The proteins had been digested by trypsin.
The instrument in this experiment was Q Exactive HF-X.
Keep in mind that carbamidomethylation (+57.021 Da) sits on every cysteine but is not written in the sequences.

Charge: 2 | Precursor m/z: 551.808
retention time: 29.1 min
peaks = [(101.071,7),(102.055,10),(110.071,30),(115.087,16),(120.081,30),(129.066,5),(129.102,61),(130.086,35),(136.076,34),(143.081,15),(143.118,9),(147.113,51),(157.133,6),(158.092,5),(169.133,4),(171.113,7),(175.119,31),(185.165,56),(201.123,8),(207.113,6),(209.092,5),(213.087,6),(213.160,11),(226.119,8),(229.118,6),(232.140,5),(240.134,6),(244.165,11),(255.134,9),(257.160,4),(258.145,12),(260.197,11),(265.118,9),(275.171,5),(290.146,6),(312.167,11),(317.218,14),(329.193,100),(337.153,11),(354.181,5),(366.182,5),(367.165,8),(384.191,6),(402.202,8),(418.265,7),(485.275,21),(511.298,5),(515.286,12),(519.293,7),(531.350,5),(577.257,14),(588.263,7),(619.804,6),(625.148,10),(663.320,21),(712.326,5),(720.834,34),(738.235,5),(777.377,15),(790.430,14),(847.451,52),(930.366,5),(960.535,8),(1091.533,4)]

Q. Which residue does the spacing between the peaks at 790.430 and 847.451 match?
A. Spacing 57.021 -> glycine (G), residue mass 57.021.

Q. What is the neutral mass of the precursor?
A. The m/z less the proton mass (1.00728), all multiplied by 2, is 1101.601 Da.

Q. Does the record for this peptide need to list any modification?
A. None to report.

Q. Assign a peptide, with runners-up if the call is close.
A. AALGGSDISAIK
Posterior probability: 99%
Runners-up: none close

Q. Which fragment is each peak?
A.
129.10  y1-H2O
847.45  y9
147.11  y1
130.09  y1-NH3
115.09  a2
143.08  b2
790.43  y8
260.20  y2
960.54  y10
418.27  y4
531.35  y5

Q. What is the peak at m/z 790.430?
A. The peak at m/z 790.430 is assigned to y8, which represents the last 8 residues (GSDISAIK), charge 1+.

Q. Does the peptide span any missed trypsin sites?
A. Zero.

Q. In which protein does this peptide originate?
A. Chaperone protein DnaK (dnaK, P9WMJ9, Mycobacterium tuberculosis), residues 553 to 564.

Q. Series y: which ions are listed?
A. y1, y2, y4, y5, y8, y9 and y10.